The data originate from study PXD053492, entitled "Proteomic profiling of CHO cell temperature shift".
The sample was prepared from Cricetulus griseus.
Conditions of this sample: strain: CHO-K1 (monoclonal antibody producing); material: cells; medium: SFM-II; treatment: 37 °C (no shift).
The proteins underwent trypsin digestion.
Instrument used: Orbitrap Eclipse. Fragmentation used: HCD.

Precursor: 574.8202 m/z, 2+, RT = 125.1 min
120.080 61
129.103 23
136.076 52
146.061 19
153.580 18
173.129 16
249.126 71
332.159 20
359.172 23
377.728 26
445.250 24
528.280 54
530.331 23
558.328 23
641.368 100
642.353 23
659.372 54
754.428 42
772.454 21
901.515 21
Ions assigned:
249.126  y2
445.250  b4
558.328  b5
659.372  b6
772.454  b7
359.172  y3-H2O
641.368  b6-H2O
530.331  a5
332.159  internal PAY
136.076  immonium Y
Interpretation: LPAYLTIQMV
Match confidence: very high
Other candidates: -
Monoisotopic mass: 1147.6311 Da; Precursor error: -4.6 ppm; Precursor neutral mass: 1147.626 Da; Peptide ends: one end was not made by the enzyme; Order not shown by the fragments: L1-Y4, M9-V10